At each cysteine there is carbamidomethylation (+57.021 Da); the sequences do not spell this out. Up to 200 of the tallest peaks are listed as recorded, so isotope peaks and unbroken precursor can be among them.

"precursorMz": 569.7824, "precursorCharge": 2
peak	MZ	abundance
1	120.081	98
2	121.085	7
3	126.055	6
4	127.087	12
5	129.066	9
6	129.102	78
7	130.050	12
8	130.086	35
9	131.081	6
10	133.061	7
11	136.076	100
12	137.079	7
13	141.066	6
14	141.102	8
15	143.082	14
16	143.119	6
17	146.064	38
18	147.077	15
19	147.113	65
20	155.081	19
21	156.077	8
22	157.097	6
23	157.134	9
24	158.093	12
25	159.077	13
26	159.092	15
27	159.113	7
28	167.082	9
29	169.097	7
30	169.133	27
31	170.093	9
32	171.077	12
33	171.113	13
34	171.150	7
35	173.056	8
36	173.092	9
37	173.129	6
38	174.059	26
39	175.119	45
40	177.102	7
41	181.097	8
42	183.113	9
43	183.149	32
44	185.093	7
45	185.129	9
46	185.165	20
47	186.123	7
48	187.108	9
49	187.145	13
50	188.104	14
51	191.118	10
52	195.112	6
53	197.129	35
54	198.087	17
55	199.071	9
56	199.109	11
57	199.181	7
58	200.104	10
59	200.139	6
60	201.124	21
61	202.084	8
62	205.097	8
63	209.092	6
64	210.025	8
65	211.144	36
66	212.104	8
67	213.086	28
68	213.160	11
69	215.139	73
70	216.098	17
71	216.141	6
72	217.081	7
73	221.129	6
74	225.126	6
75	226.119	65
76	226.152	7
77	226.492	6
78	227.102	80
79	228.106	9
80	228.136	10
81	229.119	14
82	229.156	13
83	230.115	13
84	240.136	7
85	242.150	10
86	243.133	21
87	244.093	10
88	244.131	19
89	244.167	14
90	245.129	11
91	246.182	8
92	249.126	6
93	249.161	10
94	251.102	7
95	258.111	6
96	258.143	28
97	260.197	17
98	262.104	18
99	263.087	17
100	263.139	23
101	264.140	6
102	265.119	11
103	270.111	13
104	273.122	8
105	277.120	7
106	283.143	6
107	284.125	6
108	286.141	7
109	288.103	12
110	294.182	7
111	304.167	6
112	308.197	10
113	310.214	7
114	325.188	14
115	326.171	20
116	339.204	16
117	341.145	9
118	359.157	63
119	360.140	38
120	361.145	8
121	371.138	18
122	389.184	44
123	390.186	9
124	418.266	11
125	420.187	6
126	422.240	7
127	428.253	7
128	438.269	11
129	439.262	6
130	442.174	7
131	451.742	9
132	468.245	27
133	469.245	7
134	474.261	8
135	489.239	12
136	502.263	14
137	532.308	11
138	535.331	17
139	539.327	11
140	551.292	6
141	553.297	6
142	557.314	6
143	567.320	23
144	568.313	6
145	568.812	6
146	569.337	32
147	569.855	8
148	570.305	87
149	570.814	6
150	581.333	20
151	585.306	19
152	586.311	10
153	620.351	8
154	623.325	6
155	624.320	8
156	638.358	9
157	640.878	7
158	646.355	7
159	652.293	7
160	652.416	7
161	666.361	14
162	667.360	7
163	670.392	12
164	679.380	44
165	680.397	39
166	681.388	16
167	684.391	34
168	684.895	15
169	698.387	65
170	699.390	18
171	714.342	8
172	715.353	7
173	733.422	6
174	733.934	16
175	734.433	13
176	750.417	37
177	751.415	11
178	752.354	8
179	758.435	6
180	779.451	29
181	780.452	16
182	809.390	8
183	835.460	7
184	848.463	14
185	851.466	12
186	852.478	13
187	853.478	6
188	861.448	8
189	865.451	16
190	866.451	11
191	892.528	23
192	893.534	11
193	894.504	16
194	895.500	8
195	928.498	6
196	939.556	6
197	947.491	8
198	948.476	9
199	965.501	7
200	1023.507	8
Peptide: (ac)-MNTAFNSALK - very strong, 99%
Modifications: acetylation on the N-terminus
Formula: C49H79N13O16S
Calculated monoisotopic mass: 1137.5488 Da
Precursor error: +1.2 ppm
Explained intensity: 18%
Cleavages seen: 8 of 9
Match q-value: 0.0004
Precursor neutral mass: 1137.550 Da
Stretches of unproven order: S7-A8
Peaks accounted for:
ion	m/z
y1	147.113
y2	260.197
y4	418.266
y5	532.308
y6	679.380
y7	750.417
y8	851.466
y9	965.501
b1	174.059
b2	288.103
y1-H2O	129.102
y1-NH3	130.086
y5-NH3^2+	258.143
y9-H2O	947.491
y9-NH3	948.476
b3-H2O	371.138
b4-H2O	442.174
a1	146.064
F immonium	120.081
F immonium 13C	121.085
y7 13C	751.415

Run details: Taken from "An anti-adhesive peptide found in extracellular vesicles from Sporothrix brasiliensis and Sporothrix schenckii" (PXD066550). Species: Sporothrix sp. Protease: trypsin. The fragmentation method was HCD, and the measurements were made on Orbitrap Exploris 480.